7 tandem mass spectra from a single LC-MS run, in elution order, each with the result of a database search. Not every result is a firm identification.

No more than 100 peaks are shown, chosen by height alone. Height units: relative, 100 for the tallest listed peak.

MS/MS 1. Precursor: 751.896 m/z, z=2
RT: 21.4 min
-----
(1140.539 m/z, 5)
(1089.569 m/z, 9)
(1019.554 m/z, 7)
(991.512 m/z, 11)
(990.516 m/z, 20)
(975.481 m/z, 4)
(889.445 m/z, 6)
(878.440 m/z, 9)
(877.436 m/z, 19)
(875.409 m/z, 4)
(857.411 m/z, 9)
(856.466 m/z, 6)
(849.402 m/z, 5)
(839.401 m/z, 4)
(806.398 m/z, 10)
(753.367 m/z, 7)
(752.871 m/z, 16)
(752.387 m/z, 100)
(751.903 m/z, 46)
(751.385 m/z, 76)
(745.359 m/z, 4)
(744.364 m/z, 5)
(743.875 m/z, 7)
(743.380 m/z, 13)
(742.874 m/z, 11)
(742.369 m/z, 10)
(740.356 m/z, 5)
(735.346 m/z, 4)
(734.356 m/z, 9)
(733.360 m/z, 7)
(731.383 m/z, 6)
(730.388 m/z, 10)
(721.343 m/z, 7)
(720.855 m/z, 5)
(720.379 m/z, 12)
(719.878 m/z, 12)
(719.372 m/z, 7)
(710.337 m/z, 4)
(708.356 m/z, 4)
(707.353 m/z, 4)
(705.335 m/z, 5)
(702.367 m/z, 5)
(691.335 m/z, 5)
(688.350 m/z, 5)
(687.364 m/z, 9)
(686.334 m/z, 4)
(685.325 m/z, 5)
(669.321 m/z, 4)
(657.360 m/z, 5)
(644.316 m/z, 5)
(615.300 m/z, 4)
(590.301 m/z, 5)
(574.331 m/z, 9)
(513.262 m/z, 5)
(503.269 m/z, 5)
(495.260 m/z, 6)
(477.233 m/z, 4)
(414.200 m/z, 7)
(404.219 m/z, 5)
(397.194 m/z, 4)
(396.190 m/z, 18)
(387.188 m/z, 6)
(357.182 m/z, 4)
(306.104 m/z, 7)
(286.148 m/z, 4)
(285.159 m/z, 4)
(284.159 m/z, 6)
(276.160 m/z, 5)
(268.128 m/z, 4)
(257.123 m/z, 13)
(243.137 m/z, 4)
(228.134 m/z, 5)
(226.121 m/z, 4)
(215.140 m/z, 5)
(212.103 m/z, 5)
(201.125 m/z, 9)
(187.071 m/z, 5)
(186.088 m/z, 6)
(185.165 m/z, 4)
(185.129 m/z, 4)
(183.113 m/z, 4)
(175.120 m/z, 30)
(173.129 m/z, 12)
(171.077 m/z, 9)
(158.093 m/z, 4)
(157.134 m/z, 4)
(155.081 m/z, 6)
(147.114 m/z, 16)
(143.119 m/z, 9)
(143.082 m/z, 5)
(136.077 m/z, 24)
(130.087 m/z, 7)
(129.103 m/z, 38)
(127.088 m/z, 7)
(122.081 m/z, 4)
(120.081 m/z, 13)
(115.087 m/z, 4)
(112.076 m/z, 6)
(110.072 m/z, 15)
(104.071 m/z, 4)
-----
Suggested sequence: EGAK[Formyl]VIATDINESK (prob. 80%) or [Formyl]-EGAKVIATDINESK (prob. 10%)
The fragments leave the site open.
Protein's organism: Homo sapiens; Precursor neutral mass: 1501.777 Da
Peak labels (best match):
147.114	y1
477.233	y4
705.335	y6
806.398	y7
877.436	y8
990.516	y9
1089.569	y10
687.364	y13++
187.071	b2
414.200	b4
513.262	b5
129.103	y1-H2O
130.087	y1-NH3
396.190	b4-H2O
495.260	b5-H2O
742.874	p-H2O++
743.380	p-NH3++
285.159	int. GAK[Formyl]
397.194	b4-H2O isotope
878.440	y8 isotope
991.512	y9 isotope

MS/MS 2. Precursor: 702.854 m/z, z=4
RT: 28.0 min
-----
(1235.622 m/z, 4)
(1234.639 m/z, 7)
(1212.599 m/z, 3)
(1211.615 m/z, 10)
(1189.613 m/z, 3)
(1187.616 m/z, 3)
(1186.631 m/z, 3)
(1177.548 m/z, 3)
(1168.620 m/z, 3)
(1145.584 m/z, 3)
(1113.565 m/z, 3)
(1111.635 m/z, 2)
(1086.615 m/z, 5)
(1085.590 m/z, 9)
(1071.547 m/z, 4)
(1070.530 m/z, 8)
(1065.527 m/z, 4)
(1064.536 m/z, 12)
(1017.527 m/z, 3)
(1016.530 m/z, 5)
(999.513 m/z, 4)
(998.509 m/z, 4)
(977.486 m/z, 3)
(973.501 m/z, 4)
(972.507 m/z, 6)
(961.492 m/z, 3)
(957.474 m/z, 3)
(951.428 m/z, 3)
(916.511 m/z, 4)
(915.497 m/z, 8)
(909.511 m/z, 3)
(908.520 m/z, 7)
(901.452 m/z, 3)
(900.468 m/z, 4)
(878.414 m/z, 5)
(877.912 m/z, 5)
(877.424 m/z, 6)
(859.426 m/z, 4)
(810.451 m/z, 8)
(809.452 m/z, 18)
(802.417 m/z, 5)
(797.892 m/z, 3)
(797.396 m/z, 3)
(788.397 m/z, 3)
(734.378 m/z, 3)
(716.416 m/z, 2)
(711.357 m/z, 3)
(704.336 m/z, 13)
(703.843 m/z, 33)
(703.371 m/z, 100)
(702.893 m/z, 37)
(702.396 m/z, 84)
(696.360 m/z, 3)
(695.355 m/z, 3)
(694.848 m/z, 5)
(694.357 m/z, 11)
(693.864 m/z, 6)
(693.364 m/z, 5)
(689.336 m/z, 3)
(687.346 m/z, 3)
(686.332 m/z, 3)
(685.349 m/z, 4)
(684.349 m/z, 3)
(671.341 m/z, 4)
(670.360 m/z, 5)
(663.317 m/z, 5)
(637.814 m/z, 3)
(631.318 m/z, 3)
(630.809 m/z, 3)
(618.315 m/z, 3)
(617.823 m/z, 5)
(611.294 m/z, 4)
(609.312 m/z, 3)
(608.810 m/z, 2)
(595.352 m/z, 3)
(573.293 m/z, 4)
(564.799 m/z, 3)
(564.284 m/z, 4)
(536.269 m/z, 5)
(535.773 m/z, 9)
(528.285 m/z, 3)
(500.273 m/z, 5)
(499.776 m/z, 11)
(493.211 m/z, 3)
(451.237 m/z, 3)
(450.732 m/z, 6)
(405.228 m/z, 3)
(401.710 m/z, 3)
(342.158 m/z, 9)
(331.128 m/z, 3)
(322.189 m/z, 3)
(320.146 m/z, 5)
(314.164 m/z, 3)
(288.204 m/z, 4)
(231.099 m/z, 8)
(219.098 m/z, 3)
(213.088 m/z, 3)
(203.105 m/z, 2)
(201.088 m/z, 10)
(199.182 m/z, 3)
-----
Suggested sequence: LVRPEVDVM[Oxidation]C[Carbamidomethyl]TAFHD[Methyl]NEETFLKK (prob. 30%)
Precursor neutral mass: 2807.387 Da
Peak labels:
637.814	y10++
711.357	y11++
797.396	y13++
877.424	y14++
595.352	b5
809.452	b7
405.228	b7++
908.520	b8
528.285	b9++
788.397	y13-H2O++
797.892	y13++ isotope
810.451	b7 isotope

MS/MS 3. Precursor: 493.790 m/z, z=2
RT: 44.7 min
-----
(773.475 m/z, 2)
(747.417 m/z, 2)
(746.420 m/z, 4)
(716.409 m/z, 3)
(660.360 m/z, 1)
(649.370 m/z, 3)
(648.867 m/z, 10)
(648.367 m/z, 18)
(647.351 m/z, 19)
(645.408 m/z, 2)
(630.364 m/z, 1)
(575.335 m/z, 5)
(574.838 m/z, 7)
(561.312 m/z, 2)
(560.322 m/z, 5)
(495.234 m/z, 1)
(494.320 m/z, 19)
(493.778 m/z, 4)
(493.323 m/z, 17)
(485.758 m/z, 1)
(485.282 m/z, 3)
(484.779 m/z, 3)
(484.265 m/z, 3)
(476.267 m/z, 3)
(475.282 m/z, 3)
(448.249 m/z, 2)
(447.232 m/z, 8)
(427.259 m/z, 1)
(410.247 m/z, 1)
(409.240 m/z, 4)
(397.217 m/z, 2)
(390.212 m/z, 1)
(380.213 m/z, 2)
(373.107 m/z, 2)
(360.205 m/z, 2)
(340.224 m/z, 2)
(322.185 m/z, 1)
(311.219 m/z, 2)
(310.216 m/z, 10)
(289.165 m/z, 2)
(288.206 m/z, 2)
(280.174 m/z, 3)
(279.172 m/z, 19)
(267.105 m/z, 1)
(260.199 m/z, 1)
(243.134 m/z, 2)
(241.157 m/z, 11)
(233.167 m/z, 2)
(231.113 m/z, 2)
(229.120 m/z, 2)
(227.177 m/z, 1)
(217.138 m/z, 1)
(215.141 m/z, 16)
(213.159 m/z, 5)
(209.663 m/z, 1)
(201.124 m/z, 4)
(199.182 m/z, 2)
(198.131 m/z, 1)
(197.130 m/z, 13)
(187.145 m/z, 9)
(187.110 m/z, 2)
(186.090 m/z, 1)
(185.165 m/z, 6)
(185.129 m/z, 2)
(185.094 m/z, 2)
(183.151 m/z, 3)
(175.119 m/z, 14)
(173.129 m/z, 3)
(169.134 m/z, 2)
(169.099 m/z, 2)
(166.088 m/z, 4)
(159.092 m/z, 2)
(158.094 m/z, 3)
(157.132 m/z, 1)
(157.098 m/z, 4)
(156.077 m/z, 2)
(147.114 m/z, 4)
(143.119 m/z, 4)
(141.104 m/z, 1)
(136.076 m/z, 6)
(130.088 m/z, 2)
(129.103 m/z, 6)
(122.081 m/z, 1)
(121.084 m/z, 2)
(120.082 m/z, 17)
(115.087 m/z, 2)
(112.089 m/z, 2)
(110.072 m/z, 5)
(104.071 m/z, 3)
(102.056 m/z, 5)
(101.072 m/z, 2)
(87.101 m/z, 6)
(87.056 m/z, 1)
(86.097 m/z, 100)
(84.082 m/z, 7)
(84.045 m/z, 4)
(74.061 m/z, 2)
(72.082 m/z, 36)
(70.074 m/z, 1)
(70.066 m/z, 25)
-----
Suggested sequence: [Formyl]-VLVSLSAGGR (prob. 90%)
Intensity explained: 42%; Protein's organism: Homo sapiens; Precursor neutral mass: 985.565 Da
Peak labels:
175.119	y1
289.165	y3
360.205	y4
447.232	y5
560.322	y6
647.351	y7
746.420	y8
241.157	b2
340.224	b3
427.259	b4
158.094	y1-NH3
409.240	b4-H2O
213.159	a2
484.779	p-H2O++
485.282	p-NH3++
169.099	int. VS-H2O
173.129	int. SL-CO
186.090	int. AGG
187.110	int. VS
201.124	int. SL
72.082	imm V
86.097	imm L/I
112.089	imm R-NH3
87.101	imm L/I isotope
410.247	b4-H2O isotope

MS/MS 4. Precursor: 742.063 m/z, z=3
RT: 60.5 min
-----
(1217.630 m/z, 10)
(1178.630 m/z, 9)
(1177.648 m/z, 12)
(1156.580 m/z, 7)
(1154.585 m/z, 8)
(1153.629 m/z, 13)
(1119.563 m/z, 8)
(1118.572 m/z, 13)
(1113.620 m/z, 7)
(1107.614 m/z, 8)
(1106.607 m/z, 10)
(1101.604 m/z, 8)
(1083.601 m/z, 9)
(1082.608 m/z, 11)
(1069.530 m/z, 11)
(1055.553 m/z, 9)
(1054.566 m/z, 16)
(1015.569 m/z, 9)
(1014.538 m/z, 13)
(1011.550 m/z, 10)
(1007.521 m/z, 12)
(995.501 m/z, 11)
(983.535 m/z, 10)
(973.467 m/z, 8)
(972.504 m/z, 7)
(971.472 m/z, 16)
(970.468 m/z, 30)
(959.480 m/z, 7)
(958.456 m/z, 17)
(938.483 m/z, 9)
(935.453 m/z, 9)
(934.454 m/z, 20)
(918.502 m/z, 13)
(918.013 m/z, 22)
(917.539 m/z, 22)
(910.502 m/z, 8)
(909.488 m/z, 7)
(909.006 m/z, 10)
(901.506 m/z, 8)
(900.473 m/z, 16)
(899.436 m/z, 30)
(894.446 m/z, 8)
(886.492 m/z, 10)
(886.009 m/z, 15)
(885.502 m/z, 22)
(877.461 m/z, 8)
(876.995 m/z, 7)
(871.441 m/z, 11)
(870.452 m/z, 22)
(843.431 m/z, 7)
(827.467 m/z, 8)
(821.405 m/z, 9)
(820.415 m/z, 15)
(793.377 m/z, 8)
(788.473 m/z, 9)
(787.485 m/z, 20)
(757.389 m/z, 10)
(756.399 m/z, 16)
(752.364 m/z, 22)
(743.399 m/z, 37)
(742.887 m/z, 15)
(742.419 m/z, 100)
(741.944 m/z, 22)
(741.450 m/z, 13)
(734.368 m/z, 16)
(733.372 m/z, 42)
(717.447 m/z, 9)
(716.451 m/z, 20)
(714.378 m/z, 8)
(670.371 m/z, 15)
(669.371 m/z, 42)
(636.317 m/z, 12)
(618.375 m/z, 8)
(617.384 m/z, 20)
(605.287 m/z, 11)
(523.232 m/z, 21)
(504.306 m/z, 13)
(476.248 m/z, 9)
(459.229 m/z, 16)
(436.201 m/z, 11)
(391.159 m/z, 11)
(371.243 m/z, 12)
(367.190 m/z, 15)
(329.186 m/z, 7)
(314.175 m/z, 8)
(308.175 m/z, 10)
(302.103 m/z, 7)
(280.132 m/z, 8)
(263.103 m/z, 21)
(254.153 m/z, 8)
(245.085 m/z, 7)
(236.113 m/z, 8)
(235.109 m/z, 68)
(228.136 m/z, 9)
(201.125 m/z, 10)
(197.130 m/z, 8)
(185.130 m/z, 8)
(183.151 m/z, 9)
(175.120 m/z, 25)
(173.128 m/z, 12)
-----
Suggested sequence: DFQPVLH[Carbamidomethyl]LVALNSPLSGGM[Oxidation]R (prob. 65%)
Precursor neutral mass: 2223.167 Da
Peak labels:
175.120	y1
436.201	y4
523.232	y5
636.317	y6
733.372	y7
367.190	y7++
820.415	y8
934.454	y9
1118.572	y11
1217.630	y12
263.103	b2
391.159	b3
894.446	b7
1007.521	b8
1106.607	b9
1177.648	b10
669.371	y7-CH4SO
756.399	y8-CH4SO
870.452	y9-CH4SO
983.535	y10-CH4SO
1054.566	y11-CH4SO
909.006	y17-NH3++
886.492	b16-NH3++
235.109	a2
617.384	int. PVLH[Carbamidomethyl]L
716.451	int. PVLH[Carbamidomethyl]LV
236.113	a2 isotope
670.371	y7-CH4SO isotope
935.453	y9 isotope
1107.614	b9 isotope

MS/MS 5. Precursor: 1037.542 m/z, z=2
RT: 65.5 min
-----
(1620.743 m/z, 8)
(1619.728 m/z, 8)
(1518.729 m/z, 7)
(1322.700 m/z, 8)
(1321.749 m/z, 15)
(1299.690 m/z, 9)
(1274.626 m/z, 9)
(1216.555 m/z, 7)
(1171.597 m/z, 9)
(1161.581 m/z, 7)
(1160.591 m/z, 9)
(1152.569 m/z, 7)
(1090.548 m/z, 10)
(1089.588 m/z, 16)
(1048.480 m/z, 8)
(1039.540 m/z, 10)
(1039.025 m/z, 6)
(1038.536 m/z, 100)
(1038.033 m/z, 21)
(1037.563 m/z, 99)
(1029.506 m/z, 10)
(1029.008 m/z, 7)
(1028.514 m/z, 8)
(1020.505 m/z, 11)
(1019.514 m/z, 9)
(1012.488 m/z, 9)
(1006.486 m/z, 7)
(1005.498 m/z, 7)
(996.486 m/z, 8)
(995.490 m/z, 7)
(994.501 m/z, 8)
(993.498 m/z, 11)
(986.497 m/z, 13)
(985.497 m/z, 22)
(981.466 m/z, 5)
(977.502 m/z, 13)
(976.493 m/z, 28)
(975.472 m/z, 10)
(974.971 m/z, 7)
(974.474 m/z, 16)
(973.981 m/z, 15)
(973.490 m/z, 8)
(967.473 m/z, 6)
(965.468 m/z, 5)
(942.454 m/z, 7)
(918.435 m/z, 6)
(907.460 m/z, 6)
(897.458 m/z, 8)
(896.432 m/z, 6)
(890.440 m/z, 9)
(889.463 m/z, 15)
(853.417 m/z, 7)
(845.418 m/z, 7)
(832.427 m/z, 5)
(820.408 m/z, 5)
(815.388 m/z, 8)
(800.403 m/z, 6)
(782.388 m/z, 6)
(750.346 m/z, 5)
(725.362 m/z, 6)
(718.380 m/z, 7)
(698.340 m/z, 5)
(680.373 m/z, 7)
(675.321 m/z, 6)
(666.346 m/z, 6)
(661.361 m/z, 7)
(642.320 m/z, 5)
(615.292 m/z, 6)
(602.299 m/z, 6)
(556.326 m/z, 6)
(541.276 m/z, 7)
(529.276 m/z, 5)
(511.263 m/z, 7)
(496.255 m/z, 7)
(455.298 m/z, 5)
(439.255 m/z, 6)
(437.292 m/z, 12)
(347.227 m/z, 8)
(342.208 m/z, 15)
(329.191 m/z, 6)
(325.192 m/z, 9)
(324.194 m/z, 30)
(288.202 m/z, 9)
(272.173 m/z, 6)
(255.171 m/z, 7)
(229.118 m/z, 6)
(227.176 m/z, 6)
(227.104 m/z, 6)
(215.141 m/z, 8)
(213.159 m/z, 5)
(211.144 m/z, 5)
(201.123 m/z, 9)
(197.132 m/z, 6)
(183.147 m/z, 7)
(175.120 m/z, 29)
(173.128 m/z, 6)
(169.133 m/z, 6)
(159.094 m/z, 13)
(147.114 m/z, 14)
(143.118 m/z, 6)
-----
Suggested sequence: [Formyl]-LISLTDENALSGNEELTVK (prob. 85%)
Intensity explained: 24%; Protein's organism: Homo sapiens; Precursor neutral mass: 2073.069 Da
Peak labels:
147.114	y1
347.227	y3
832.427	y7
889.463	y8
976.493	y9
1089.588	y10
1518.729	y14
255.171	b2
342.208	b3
556.326	b5
800.403	b7
985.497	b9
324.194	b3-H2O
782.388	b7-H2O
896.432	b8-H2O
967.473	b9-H2O
227.176	a2
1028.514	p-H2O++
977.502	y9 isotope
986.497	b9 isotope
1029.008	p-H2O++ isotope
1029.506	p-H2O++ 2nd isotope

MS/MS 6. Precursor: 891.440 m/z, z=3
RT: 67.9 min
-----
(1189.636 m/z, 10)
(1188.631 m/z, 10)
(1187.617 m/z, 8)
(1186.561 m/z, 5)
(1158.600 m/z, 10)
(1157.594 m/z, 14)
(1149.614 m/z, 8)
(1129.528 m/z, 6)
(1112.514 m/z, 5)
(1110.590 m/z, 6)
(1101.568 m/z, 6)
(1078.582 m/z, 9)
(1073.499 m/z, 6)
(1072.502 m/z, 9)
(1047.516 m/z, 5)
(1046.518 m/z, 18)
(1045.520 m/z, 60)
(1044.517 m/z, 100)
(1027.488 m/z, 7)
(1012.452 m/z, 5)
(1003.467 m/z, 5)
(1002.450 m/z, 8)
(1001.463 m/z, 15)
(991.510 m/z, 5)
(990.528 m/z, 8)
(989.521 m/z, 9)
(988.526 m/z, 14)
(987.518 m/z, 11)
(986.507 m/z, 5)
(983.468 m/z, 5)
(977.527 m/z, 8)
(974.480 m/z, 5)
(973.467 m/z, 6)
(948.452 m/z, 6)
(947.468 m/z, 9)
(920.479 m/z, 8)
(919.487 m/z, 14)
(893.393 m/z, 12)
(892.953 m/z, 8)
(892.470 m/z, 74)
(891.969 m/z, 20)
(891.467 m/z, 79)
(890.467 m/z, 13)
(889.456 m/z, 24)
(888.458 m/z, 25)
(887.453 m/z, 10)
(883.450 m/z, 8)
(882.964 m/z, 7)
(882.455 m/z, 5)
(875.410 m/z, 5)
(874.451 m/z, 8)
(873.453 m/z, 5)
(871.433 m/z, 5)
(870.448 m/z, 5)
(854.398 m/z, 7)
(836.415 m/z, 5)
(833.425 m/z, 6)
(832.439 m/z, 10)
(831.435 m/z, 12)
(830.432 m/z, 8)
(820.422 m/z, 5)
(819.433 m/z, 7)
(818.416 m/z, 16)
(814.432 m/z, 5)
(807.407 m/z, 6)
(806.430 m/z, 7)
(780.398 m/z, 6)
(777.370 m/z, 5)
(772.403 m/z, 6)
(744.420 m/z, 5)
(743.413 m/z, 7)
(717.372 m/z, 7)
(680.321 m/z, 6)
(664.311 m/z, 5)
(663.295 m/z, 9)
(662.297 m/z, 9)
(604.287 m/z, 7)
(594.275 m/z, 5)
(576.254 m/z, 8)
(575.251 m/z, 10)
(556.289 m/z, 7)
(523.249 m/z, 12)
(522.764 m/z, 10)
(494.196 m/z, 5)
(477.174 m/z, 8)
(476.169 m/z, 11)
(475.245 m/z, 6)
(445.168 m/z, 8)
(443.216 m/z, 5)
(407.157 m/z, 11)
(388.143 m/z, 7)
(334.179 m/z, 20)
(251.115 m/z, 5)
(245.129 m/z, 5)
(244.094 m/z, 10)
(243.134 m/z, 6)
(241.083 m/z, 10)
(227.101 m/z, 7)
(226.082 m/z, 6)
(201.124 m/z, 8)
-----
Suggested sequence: FPHLQNC[Trioxidation]LAGGESLLPETLENWR (prob. 85%)
Intensity explained: 32%; Protein's organism: Homo sapiens; Precursor neutral mass: 2671.298 Da
Peak labels:
475.245	y3
604.287	y4
717.372	y5
818.416	y6
947.468	y7
1044.517	y8
522.764	y8++
1157.594	y9
772.403	y13++
836.415	y15++
245.129	b2
1001.463	b8
1072.502	b9
1129.528	b10
1186.561	b11
1027.488	y8-NH3
854.398	b16-H2O++
973.467	a8
226.082	int. GGE-H2O
244.094	int. GGE
1045.520	y8 isotope
1046.518	y8 2nd isotope
1047.516	y8 3rd isotope
1073.499	b9 isotope
1158.600	y9 isotope

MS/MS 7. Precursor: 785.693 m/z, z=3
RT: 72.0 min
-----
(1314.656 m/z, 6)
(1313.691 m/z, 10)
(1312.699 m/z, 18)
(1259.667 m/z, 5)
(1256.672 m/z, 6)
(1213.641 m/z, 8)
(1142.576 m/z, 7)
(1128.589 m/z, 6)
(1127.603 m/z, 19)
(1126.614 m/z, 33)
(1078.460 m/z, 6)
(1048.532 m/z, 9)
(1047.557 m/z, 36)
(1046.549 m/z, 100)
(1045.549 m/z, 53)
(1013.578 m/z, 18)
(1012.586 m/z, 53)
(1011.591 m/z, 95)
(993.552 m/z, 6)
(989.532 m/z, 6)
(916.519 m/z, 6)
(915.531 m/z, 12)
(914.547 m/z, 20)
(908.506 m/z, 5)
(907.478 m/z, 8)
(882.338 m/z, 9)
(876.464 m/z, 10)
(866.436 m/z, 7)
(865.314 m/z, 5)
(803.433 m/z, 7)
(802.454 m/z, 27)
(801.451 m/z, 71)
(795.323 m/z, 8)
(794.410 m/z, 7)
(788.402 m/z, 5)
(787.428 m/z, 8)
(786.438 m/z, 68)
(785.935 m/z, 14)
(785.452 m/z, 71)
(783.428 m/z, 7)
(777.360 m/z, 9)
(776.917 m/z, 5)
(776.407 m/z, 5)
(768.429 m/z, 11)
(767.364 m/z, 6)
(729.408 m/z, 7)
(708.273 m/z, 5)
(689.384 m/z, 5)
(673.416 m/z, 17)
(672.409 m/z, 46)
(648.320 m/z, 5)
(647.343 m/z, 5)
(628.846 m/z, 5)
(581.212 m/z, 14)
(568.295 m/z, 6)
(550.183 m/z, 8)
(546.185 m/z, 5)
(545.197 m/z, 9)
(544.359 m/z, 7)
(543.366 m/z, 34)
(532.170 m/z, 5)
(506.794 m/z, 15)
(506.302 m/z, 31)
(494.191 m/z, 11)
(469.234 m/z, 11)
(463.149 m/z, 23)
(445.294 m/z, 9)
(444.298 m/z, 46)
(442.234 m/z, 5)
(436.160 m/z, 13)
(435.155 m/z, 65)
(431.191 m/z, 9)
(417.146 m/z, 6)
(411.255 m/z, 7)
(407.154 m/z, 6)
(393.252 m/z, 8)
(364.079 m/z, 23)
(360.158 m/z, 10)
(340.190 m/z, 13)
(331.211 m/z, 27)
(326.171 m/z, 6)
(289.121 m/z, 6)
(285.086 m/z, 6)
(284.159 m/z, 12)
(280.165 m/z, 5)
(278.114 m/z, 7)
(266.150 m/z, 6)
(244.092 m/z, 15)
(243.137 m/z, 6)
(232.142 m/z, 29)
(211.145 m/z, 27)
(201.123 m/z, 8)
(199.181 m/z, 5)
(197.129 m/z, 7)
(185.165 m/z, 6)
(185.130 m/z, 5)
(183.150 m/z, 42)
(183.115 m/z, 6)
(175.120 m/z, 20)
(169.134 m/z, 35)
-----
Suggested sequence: DC[Trioxidation]PVSSYNEWDPLEEVIVGR (prob. 85%)
Intensity explained: 45%; Protein's organism: Homo sapiens; Precursor neutral mass: 2354.057 Da
Peak labels:
175.120	y1
232.142	y2
331.211	y3
444.298	y4
543.366	y5
672.409	y6
801.451	y7
914.547	y8
1011.591	y9
506.302	y9++
1126.614	y10
1312.699	y11
364.079	b3
463.149	b4
550.183	b5
783.428	y7-H2O
532.170	b5-H2O
435.155	a4
326.171	int. DPL
340.190	int. PLE
469.234	int. PLEE
494.191	int. SYNE
436.160	a4 isotope
673.416	y6 isotope
802.454	y7 isotope
1012.586	y9 isotope
1313.691	y11 isotope

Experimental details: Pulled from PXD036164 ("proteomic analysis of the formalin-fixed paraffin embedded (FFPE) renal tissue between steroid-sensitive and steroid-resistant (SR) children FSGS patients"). Sample organism: Homo sapiens. Conditions of this sample: material: kidney biopsy, formalin-fixed paraffin-embedded; clinical group: focal segmental glomerulosclerosis (children). Cleaved with trypsin. The mass spectrometer used was Q Exactive HF, with HCD as the fragmentation method.